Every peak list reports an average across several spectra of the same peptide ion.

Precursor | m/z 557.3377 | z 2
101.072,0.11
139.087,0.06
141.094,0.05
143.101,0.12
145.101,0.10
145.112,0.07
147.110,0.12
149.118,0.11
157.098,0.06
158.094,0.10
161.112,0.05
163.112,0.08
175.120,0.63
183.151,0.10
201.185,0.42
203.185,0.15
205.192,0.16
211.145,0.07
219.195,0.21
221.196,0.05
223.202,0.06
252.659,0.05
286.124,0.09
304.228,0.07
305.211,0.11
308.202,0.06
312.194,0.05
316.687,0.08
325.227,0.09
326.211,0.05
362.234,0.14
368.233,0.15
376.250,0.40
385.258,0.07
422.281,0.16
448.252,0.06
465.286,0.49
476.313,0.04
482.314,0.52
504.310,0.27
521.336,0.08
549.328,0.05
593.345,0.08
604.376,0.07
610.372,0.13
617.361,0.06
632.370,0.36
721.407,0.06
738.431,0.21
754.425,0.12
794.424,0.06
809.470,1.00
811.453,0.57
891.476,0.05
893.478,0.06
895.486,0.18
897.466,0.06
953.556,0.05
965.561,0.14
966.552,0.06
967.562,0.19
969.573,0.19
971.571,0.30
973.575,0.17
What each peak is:
* 175.120 = y1 +R
* 385.258 = y3 +PI
* 482.314 = y4 +P
* 610.372 = y5 +Q
* 738.431 = y6 +Q
* 376.250 = b1 +(itraq8)-A
* 504.310 = b2 +Q
* 632.370 = b3 +Q
* 158.094 = y1-NH3
* 368.233 = y3-NH3
* 465.286 = y4-NH3
* 593.345 = y5-NH3
* 721.407 = y6-NH3
* 476.313 = a2
* 604.376 = a3
* 183.151 = int(PI-CO)
* 211.145 = int(PI)
* 308.202 = int(PPI)
* 101.072 = immonium Q
* 305.211 = cleaved tag
Best match: (itraq8)-AQQPPIR - near certain, 99%
Molecular formula: C42[13C]7H84N15[15N]O13
Explained intensity: 40%
Protein match: Phenylalanine--tRNA ligase alpha subunit (pheS, P08312)
Residues: 180-186
Order not shown by the fragments: P5-I6

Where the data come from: Organism of origin: Escherichia coli. Fragmentation: HCD.